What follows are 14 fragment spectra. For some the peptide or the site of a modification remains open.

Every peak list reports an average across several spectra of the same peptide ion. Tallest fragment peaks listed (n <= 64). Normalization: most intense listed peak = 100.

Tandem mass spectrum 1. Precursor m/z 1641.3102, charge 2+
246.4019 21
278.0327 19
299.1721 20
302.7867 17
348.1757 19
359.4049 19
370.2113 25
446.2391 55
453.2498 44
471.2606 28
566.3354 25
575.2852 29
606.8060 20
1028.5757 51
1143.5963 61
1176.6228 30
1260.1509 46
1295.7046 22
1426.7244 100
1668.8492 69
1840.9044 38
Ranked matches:
  NALATIAQAQEESLGDN(deam)KPADDLLNLEGVDR [70%]
  NALATIAQAQ(deam)EESLGDNKPADDLLNLEGVDR [10%]
  NALATIAQ(deam)AQEESLGDNKPADDLLNLEGVDR [10%]
The site of the modification is ambiguous.
From protein: Transcription termination/antitermination protein NusA (nusA, P0AFF6)
Identified fragments (top candidate): 446.2391 -> y4 | 575.2852 -> y5 +E | 1028.5757 -> y9 | 1143.5963 -> y10 +D | 1426.7244 -> y13 +PAD | 299.1721 -> b3 +NAL | 370.2113 -> b4 +A | 471.2606 -> b5 +T | 453.2498 -> b5-18 | 566.3354 -> b6-18

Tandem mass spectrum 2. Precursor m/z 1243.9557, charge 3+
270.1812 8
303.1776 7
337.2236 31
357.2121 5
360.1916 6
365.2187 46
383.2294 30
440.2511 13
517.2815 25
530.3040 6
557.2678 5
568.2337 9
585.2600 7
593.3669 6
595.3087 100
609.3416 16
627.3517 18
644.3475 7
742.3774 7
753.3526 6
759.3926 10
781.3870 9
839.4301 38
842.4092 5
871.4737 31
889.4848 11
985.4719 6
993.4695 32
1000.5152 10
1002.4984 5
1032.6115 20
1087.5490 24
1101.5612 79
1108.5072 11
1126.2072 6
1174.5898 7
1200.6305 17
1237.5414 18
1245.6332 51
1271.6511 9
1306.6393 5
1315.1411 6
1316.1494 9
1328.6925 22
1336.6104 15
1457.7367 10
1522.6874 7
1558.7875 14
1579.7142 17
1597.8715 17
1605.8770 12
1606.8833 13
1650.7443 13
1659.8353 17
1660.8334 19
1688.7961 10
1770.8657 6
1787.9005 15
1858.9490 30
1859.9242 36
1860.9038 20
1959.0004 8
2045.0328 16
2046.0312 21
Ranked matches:
  NANDGISVAQTTEGALSEIN(deam)NN(deam)LQRVRELTVQATT [20%]
  NANDGISVAQTTEGALSEINN(deam)N(deam)LQRVRELTVQATT [20%]
  NANDGISVAQTTEGALSEIN(deam)N(deam)NLQRVRELTVQATT [15%]
The site of the modification is ambiguous.
Identified fragments (top candidate): 1858.9490 -> y16 | 585.2600 -> b6 | 842.4092 -> b9 +SVA | 1000.5152 -> y9-18 | 568.2337 -> b6-17 | 753.3526 -> b8-18 | 557.2678 -> a6 | 1859.9242 -> y16+i | 1860.9038 -> y16+2i

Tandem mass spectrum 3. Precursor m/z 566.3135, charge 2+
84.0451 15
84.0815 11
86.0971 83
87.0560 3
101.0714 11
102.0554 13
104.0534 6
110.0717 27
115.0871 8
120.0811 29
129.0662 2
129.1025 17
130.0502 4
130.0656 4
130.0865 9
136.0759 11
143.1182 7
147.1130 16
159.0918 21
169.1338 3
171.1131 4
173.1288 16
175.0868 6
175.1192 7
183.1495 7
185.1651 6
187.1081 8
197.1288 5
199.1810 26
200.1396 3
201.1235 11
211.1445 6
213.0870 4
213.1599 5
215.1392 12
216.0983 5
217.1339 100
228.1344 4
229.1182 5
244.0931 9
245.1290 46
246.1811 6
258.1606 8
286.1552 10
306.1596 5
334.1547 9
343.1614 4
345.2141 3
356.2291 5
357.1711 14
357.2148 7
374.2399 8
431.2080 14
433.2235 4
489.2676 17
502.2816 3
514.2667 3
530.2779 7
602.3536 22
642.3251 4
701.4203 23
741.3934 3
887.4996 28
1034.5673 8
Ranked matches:
  PFWVIDQVK [99%]
Cleavages seen: 8 of 8
From protein: UDP-N-acetyl-D-mannosamine dehydrogenase (wecC, P27829)
Identified fragments: 147.1130 -> y1 +K | 246.1811 -> y2 +V | 374.2399 -> y3 +Q | 489.2676 -> y4 +D | 602.3536 -> y5 +I | 701.4203 -> y6 +V | 887.4996 -> y7 +W | 1034.5673 -> y8 +F | 245.1290 -> b2 +PF | 431.2080 -> b3 +W | 530.2779 -> b4 +V | 129.1025 -> y1-18 | 130.0865 -> y1-17 | 356.2291 -> y3-18 | 357.2148 -> y3-17 | 217.1339 -> a2 | 502.2816 -> a4 | 185.1651 -> internal VI-28 | 200.1396 -> internal QV-28 | 201.1235 -> internal ID-28 | 213.1599 -> internal VI | 216.0983 -> internal DQ-28 | 228.1344 -> internal QV | 229.1182 -> internal ID | 244.0931 -> internal DQ | 258.1606 -> internal WV-28 | 286.1552 -> internal WV | 306.1596 -> internal FW-28 | 334.1547 -> internal FW | 343.1614 -> internal DQV | 357.1711 -> internal IDQ | 433.2235 -> internal FWV | 514.2667 -> internal WVID | 84.0451 -> immonium Q-17 | 84.0815 -> immonium K-17 | 86.0971 -> immonium L/I | 101.0714 -> immonium Q | 120.0811 -> immonium F | 159.0918 -> immonium W

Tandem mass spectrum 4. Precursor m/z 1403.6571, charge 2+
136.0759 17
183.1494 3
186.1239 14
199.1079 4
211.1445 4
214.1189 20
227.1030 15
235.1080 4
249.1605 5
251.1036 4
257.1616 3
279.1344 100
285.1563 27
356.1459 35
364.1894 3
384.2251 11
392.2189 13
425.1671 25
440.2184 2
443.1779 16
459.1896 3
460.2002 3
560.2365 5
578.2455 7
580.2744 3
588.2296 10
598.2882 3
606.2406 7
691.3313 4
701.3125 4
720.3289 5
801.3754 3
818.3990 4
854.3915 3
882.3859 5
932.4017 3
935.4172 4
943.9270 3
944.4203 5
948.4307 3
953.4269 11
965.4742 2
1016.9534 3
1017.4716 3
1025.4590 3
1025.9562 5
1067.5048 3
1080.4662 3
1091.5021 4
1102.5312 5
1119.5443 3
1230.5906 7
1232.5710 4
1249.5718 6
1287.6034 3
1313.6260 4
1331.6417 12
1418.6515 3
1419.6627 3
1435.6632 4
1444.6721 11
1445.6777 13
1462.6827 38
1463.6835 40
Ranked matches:
  NVAVFDTAFHQTMPEESYLYALPY [90%]
Cleavages seen: 11 of 23
From protein: Acetate kinase (ackA, P0A6A3)
Identified fragments: 279.1344 -> y2 +PY | 392.2189 -> y3 +L | 214.1189 -> b2 +NV | 285.1563 -> b3 +A | 384.2251 -> b4 +V | 818.3990 -> b8 | 965.4742 -> b9 +F | 1102.5312 -> b10 +H | 1230.5906 -> b11 +Q | 1331.6417 -> b12 +T | 1462.6827 -> b13 +M | 801.3754 -> b8-17 | 1313.6260 -> b12-18 | 1444.6721 -> b13-18 | 943.9270 -> b17-18^2 | 944.4203 -> b17-17^2 | 1025.4590 -> b18-18^2 | 1025.9562 -> b18-17^2 | 186.1239 -> a2 | 257.1616 -> a3 | 183.1494 -> internal LP-28 | 199.1079 -> internal PE-28 | 211.1445 -> internal LP | 227.1030 -> internal PE | 235.1080 -> internal YA | 251.1036 -> internal SY | 356.1459 -> internal PEE | 364.1894 -> internal SYL | 440.2184 -> internal YLY | 443.1779 -> internal PEES | 459.1896 -> internal TMPE | 606.2406 -> internal PEESY | 136.0759 -> immonium Y | 1445.6777 -> b13-18+i | 1463.6835 -> b13+i

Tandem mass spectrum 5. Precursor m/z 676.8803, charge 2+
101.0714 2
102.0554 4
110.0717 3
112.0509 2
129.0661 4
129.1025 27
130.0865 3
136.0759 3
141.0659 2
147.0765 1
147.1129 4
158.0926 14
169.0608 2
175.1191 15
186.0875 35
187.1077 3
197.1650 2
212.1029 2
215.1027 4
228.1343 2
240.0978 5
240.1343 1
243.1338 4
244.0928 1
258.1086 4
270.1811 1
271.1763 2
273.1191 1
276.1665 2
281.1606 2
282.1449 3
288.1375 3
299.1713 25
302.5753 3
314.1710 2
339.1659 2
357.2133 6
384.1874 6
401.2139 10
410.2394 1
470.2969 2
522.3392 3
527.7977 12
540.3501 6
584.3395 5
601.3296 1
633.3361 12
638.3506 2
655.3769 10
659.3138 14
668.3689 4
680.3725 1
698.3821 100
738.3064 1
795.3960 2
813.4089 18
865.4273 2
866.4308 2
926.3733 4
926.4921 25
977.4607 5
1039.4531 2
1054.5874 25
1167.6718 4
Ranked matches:
  NAIKLDPSIPER [99%]
Cleavages seen: 8 of 11
Identified fragments: 175.1191 -> y1 +R | 401.2139 -> y3 +PE | 601.3296 -> y5 +SI | 698.3821 -> y6 +P | 813.4089 -> y7 +D | 926.4921 -> y8 +L | 1054.5874 -> y9 +K | 527.7977 -> y9^2 | 1167.6718 -> y10 +I | 584.3395 -> y10^2 | 186.0875 -> b2 +NA | 299.1713 -> b3 +I | 540.3501 -> b5 +KL | 655.3769 -> b6 +D | 384.1874 -> y3-17 | 680.3725 -> y6-18 | 795.3960 -> y7-18 | 169.0608 -> b2-17 | 281.1606 -> b3-18 | 282.1449 -> b3-17 | 410.2394 -> b4-17 | 522.3392 -> b5-18 | 638.3506 -> b6-17 | 158.0926 -> a2 | 271.1763 -> a3 | 668.3689 -> precursor-17^2 | 357.2133 -> internal KLD | 470.2969 -> internal IKLD | 102.0554 -> immonium E

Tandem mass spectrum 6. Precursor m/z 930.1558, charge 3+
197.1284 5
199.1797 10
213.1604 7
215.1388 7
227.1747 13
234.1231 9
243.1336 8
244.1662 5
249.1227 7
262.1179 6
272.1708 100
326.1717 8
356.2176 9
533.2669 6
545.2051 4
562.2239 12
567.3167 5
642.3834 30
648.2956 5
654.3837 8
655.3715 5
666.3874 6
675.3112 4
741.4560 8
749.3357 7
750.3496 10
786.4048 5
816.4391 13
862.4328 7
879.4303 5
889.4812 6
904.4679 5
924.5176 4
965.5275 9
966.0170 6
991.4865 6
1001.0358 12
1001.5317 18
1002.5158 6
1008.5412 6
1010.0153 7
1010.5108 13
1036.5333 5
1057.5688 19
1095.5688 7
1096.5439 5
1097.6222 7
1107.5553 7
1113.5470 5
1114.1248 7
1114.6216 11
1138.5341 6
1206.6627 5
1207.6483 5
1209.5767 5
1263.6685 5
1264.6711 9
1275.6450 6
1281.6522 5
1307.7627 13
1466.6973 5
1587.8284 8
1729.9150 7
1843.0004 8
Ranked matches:
  NFDNAIIAAGSRPIQLPFIPHEDPR [90%]
Cleavages seen: 10 of 24
From protein: Dihydrolipoyl dehydrogenase (lpdA, P0A9P0)
Identified fragments: 272.1708 -> y2 +PR | 750.3496 -> y6 | 1010.5108 -> y8 +FI | 1107.5553 -> y9 +P | 965.5275 -> y17^2 | 1001.0358 -> y18^2 +A | 1057.5688 -> y19^2 +I | 1114.1248 -> y20^2 +I | 1206.6627 -> y22^2 +NA | 262.1179 -> b2 +NF | 562.2239 -> b5 +DNA | 675.3112 -> b6 +I | 545.2051 -> b5-17 | 234.1231 -> a2 | 966.0170 -> y17^2+i | 1001.5317 -> y18^2+i | 1114.6216 -> y20^2+i

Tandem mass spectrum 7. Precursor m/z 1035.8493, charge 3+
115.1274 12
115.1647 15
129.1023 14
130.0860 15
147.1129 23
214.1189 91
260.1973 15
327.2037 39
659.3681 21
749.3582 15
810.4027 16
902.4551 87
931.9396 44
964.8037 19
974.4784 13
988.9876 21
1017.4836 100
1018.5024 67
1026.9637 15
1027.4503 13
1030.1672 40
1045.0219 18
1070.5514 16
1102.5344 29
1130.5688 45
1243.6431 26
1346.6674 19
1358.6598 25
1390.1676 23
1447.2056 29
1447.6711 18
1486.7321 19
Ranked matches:
  NVLSGGKGNDKLYGSEGADLLDGGEGNDLLK [90%]
Cleavages seen: 13 of 30
Identified fragments: 147.1129 -> y1 +K | 260.1973 -> y2 +L | 659.3681 -> y6 | 902.4551 -> y9 +GGE | 1017.4836 -> y10 +D | 1130.5688 -> y11 +L | 1243.6431 -> y12 +L | 1358.6598 -> y13 +D | 1486.7321 -> y15 +GA | 1018.5024 -> y20^2 | 1390.1676 -> y28^2 | 964.8037 -> y29^3 +L | 214.1189 -> b2 +NV | 327.2037 -> b3 +L | 1070.5514 -> b11 | 1346.6674 -> b13 +LY | 810.4027 -> b16^2 +GSE | 931.9396 -> b19^2 +GAD | 1045.0219 -> b21^2 +LL | 1102.5344 -> b22^2 +D | 129.1023 -> y1-18 | 130.0860 -> y1-17 | 1030.1672 -> precursor-17^3

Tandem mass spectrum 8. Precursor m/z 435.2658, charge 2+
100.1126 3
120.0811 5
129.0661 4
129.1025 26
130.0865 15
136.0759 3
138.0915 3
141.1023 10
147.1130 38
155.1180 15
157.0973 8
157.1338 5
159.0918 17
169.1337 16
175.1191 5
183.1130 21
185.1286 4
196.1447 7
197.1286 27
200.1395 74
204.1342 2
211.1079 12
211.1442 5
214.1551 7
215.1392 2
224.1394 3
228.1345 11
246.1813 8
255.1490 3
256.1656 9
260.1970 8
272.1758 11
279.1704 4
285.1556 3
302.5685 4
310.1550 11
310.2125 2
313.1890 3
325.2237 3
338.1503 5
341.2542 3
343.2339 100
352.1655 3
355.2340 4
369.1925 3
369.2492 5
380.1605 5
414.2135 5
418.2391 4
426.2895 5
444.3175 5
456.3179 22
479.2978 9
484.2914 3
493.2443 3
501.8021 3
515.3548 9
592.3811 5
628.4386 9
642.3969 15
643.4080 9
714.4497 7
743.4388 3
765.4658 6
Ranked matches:
  NLWIPVK [99%]
Cleavages seen: 5 of 6
Identified fragments: 147.1130 -> y1 +K | 246.1813 -> y2 +V | 343.2339 -> y3 +P | 456.3179 -> y4 +I | 642.3969 -> y5 +W | 228.1345 -> b2 +NL | 414.2135 -> b3 +W | 129.1025 -> y1-18 | 130.0865 -> y1-17 | 325.2237 -> y3-18 | 313.1890 -> y5-17^2 | 211.1079 -> b2-17 | 200.1395 -> a2 | 169.1337 -> internal PV-28 | 197.1286 -> internal PV | 211.1442 -> internal IP | 310.2125 -> internal IPV | 159.0918 -> immonium W | 643.4080 -> y5+i

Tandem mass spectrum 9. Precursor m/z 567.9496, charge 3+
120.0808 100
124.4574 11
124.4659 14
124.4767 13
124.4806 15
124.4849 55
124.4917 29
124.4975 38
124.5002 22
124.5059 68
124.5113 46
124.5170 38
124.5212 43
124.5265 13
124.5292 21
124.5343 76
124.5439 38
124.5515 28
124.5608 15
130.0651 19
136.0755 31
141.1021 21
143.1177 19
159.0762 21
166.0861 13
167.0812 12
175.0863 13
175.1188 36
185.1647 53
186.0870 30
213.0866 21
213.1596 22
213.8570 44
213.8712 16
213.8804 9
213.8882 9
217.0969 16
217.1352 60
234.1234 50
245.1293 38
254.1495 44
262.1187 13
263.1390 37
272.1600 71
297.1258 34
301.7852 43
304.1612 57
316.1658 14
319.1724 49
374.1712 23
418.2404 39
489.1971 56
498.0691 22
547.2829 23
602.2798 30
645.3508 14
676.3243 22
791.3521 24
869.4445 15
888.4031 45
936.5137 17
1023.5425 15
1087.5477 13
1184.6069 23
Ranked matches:
  NFGQAPAFSHLLDER [95%]
Cleavages seen: 7 of 14
From protein: Lipoate-protein ligase A (lplA, P32099)
Identified fragments: 175.1188 -> y1 +R | 304.1612 -> y2 +E | 645.3508 -> y5 +LLD | 869.4445 -> y7 +SH | 1087.5477 -> y9 +AF | 1184.6069 -> y10 +P | 262.1187 -> b2 +NF | 234.1234 -> a2 | 120.0808 -> immonium F
Probably co-isolated: LVPFEDLPDEEVGSR, charge 3, m/z 567.95; its peaks: 213.1596 -> b2 | 319.1724 -> y3 | 418.2404 -> y4 | 547.2829 -> y5 | 676.3243 -> y6 | 791.3521 -> y7 | 888.4031 -> y8

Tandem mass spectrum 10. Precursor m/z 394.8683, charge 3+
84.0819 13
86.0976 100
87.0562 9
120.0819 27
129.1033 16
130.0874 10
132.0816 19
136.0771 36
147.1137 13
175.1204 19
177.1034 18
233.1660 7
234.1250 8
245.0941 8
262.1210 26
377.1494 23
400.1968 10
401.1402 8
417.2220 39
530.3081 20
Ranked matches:
  NFDYLLNQR [99%]
Cleavages seen: 5 of 8
From protein: Aromatic-amino-acid aminotransferase (tyrB, P04693)
Identified fragments: 175.1204 -> y1 +R | 417.2220 -> y3 +NQ | 530.3081 -> y4 +L | 262.1210 -> b2 +NF | 377.1494 -> b3 +D | 400.1968 -> y3-17 | 245.0941 -> b2-17 | 87.0562 -> a1 | 234.1250 -> a2 | 86.0976 -> immonium L/I | 120.0819 -> immonium F | 136.0771 -> immonium Y

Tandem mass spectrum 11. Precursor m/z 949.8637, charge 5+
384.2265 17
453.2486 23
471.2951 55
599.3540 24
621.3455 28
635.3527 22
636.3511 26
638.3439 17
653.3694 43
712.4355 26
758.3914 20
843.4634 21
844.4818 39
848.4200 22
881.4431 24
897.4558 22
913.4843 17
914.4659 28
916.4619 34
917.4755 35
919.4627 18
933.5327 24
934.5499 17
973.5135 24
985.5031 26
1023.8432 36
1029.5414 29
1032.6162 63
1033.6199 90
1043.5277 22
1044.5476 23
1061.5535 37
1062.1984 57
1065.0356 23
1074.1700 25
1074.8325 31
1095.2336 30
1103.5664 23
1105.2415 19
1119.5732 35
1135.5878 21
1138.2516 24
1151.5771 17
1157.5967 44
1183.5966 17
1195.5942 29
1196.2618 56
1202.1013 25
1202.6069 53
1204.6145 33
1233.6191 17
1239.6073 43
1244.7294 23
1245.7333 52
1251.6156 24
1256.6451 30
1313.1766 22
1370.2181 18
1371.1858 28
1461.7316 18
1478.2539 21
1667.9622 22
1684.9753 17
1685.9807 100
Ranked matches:
  MQKEQLSALMDGETLDSELLNELAHN(deam)LEMQKTWESYHLIR [85%]
Cleavages seen: 11 of 39
Identified fragments: 917.4755 -> y7 | 1103.5664 -> y8 +W | 1204.6145 -> y9 +T | 1043.5277 -> y16^2 | 1135.5878 -> y18^2 +LA | 1370.2181 -> y22^2 | 1478.2539 -> y24^2 +SE | 1157.5967 -> y29^3 | 1239.6073 -> y31^3 +MD | 758.3914 -> b6 | 916.4619 -> b8 +SA | 1029.5414 -> b9 +L

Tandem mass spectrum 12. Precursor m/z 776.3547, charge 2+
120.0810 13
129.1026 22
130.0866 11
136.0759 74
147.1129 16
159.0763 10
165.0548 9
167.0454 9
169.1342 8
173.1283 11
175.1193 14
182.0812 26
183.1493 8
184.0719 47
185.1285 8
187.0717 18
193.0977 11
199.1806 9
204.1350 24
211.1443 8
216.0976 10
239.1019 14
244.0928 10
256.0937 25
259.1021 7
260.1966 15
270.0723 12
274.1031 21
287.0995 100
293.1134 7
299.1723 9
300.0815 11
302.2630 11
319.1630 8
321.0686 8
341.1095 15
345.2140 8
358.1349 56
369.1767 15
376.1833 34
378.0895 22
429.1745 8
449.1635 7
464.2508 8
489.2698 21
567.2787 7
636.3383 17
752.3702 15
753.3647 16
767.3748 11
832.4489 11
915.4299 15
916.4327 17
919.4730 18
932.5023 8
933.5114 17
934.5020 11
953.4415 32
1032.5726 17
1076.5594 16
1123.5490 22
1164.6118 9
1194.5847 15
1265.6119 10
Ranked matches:
  N(deam)SDSDLSSIQDEIK [90%]
Cleavages seen: 4 of 13
Identified fragments: 147.1129 -> y1 +K | 260.1966 -> y2 +I | 832.4489 -> y7 | 919.4730 -> y8 +S | 129.1026 -> y1-18 | 130.0866 -> y1-17 | 300.0815 -> b3-18

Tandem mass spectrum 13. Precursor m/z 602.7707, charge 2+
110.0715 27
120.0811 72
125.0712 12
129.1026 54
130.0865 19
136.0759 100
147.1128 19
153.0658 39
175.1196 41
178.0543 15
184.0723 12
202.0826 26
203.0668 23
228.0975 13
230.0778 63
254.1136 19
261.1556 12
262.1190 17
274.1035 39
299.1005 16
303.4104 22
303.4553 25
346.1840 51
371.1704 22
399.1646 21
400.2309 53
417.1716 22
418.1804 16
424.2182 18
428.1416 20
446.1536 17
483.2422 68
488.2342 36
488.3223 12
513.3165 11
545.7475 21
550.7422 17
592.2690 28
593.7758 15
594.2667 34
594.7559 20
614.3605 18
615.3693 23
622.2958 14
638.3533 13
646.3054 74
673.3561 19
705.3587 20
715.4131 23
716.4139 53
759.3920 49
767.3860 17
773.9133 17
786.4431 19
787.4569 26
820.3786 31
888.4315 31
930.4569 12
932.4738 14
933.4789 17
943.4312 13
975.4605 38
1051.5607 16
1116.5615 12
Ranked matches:
  NDSELYHGNR [99%]
Cleavages seen: 8 of 9
Identified fragments: 175.1196 -> y1 +R | 346.1840 -> y3 +GN | 483.2422 -> y4 +H | 646.3054 -> y5 +Y | 759.3920 -> y6 +L | 888.4315 -> y7 +E | 975.4605 -> y8 +S | 488.2342 -> y8^2 | 545.7475 -> y9^2 +D | 230.0778 -> b2 +ND | 446.1536 -> b4 +SE | 299.1005 -> b3-18 | 428.1416 -> b4-18 | 202.0826 -> a2 | 593.7758 -> precursor-18^2 | 594.2667 -> precursor-17^2 | 203.0668 -> internal DS | 110.0715 -> immonium H | 136.0759 -> immonium Y

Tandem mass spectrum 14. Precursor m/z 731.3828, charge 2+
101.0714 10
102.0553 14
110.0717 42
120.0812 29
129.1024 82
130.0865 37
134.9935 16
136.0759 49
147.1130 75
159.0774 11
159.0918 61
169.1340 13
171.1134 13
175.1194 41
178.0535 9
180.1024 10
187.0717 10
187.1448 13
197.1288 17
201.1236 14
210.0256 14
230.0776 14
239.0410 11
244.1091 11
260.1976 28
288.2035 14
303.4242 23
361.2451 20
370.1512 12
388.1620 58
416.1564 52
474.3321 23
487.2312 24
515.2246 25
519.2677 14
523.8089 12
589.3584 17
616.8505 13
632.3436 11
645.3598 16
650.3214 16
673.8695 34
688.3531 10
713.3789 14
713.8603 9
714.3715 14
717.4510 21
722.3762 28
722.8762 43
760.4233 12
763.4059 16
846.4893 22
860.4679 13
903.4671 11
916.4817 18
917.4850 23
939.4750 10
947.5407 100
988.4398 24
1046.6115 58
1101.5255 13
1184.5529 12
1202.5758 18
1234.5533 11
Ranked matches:
  N(deam)GGWVTEKDITIK [99%]
Cleavages seen: 12 of 12
Identified fragments: 147.1130 -> y1 +K | 260.1976 -> y2 +I | 361.2451 -> y3 +T | 474.3321 -> y4 +I | 589.3584 -> y5 +D | 717.4510 -> y6 +K | 846.4893 -> y7 +E | 947.5407 -> y8 +T | 1046.6115 -> y9 +V | 523.8089 -> y9^2 | 616.8505 -> y10^2 +W | 645.3598 -> y11^2 +G | 673.8695 -> y12^2 +G | 230.0776 -> b3 +N(deam)GG | 416.1564 -> b4 +W | 515.2246 -> b5 +V | 988.4398 -> b9 | 1101.5255 -> b10 +I | 1202.5758 -> b11 +T | 129.1024 -> y1-18 | 130.0865 -> y1-17 | 1184.5529 -> b11-18 | 388.1620 -> a4 | 487.2312 -> a5 | 722.3762 -> precursor-18^2 | 722.8762 -> precursor-17^2 | 201.1236 -> internal VT | 244.1091 -> internal GW | 102.0553 -> immonium E | 159.0918 -> immonium W

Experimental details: This one is from Escherichia coli. Fragmentation type: HCD.